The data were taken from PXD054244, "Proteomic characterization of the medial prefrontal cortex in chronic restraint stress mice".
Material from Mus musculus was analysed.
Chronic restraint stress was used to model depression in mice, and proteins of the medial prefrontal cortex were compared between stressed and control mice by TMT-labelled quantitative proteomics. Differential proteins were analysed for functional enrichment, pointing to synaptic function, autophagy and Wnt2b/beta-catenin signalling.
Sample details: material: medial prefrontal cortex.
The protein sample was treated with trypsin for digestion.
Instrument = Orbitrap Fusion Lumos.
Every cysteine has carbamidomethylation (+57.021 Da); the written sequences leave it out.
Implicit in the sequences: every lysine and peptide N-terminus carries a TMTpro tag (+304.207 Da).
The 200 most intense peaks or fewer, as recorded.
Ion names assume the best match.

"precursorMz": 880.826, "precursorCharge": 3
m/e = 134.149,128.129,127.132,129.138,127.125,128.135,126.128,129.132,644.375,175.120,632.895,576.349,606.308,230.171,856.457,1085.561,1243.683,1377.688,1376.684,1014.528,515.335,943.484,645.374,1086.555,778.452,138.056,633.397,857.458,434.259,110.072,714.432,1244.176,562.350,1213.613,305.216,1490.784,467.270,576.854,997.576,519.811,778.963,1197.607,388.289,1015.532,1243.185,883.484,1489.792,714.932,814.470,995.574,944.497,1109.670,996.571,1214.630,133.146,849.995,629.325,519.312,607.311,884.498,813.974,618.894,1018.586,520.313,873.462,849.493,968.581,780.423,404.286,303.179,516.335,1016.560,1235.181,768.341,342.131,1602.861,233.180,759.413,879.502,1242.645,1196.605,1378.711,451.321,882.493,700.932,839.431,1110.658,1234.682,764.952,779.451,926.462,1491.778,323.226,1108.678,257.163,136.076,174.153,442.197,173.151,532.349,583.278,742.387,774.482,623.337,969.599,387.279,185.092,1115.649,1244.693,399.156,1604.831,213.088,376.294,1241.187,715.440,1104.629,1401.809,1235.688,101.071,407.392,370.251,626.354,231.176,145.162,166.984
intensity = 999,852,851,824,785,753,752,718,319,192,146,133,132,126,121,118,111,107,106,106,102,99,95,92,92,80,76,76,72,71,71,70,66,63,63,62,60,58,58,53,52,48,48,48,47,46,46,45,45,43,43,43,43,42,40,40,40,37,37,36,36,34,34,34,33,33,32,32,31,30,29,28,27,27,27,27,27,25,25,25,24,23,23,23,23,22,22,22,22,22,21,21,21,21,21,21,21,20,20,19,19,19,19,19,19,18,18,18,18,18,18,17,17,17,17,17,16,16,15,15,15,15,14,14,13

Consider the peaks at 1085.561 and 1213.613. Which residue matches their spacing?
Delta = 128.052; match: glutamine (Q) (residue mass 128.059).

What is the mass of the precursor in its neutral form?
Subtract 1.00728 from the m/z and multiply the result by 3: 2639.456 Da.

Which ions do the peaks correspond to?
175.120: y1+ +R
515.335: y5+
644.375: y6+ +E
759.413: y7+ +D
856.457: y8+ +P
943.484: y9+ +S
1014.528: y10+ +A
1085.561: y11+ +A
1213.613: y12+ +Q
1376.684: y13+ +Y
1602.861: y15+ +II
434.259: b1+ +E
606.308: b3+ +GD
519.811: b4++ +K
576.349: b5++ +I
632.895: b6++ +I
714.432: b7++ +Y
778.452: b8++ +Q
813.974: b9++ +A
849.493: b10++ +A
257.163: y2-NH3+
370.251: y3-NH3+
839.431: y8-NH3+
926.462: y9-NH3+
1196.605: y12-NH3+
185.092: internal-SP
213.088: internal-PD
342.131: internal-PDE
399.156: internal-PDEG
583.278: internal-PDEGAL
101.071: imm. Q
136.076: imm. Y
305.216: intact tag
126.128: reporter ion
127.125: reporter ion
127.132: reporter ion
128.129: reporter ion
128.135: reporter ion
129.132: reporter ion
129.138: reporter ion
133.146: reporter ion
134.149: reporter ion
516.335: y5+ iso1
520.313: b4++ iso1
576.854: b5++ iso1
607.311: b3+ iso1
633.397: b6++ iso1
645.374: y6+ iso1
714.932: b7++ iso1
715.440: b7++ iso2
814.470: b9++ iso1
849.995: b10++ iso1
857.458: y8+ iso1
1015.532: y10+ iso1
1086.555: y11+ iso1
1377.688: y13+ iso1

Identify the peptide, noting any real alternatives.
EGDKIIYQAASPDEGALVR [secure, 99%]